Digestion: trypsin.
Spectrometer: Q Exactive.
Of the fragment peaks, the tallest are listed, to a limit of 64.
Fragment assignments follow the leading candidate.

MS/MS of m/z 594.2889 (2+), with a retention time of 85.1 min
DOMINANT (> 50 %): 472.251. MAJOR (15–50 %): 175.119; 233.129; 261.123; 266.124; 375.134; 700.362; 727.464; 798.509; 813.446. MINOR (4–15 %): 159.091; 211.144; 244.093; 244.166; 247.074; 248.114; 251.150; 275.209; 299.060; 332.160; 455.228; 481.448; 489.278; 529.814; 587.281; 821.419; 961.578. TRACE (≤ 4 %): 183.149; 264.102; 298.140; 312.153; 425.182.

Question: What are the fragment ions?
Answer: 175.119 [y1], 472.251 [y4], 587.281 [y5], 700.362 [y6], 813.446 [y7], 247.074 [b2], 375.134 [b3], 455.228 [y4-NH3], 244.093 [int. DQ], 298.140 [int. PAE]

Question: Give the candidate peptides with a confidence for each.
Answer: MDQILDPAER
Estimated probability: 0.99

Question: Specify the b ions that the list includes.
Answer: b2 and b3.

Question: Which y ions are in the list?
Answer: y1, y4, y5, y6 and y7.